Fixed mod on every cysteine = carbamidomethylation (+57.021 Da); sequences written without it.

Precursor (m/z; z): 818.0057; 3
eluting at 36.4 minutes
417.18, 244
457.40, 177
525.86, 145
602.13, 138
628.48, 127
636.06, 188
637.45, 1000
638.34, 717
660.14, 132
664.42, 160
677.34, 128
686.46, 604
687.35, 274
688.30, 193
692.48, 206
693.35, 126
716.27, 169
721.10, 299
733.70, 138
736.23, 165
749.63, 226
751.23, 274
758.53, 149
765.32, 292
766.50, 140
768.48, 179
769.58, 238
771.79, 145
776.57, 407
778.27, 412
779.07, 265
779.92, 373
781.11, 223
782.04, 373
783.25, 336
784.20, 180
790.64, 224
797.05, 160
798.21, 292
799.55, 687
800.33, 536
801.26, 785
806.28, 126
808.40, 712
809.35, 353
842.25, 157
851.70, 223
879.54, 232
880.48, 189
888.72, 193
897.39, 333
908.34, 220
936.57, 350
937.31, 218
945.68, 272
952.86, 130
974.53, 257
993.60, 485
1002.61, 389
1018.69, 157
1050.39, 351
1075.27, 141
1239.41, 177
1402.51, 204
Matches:
  GGGGGYGGGGGYGGGGGGYGGQGGGGYGGQR 99%
Modifications: none
Formula: C100H138N36O38
Theoretical neutral mass: 2450.9973 Da
Bond coverage: 14 of 30
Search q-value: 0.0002
Residues whose order the peaks leave open: G1-Y6, G11-Y12, G26-Y27, G28-R31
Fragment annotation: {"417.18": "y4", "525.86": "b15-H2O++ or y12++", "636.06": "y14++", "637.45": "y6", "664.42": "y15++", "677.34": "b10", "716.27": "b11-H2O", "751.23": "y8", "778.27": "y19++", "808.40": "y9", "809.35": "y9 M+1", "888.72": "y21++", "897.39": "b12", "936.57": "y10", "945.68": "y23++", "993.60": "y11", "1002.61": "y25++", "1018.69": "b27++", "1050.39": "y12", "1239.41": "b18", "1402.51": "b19"}

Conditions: Proteolysis was carried out with trypsin. Peptide fragmentation: CID. Fragment tolerance: 0.5 m/z.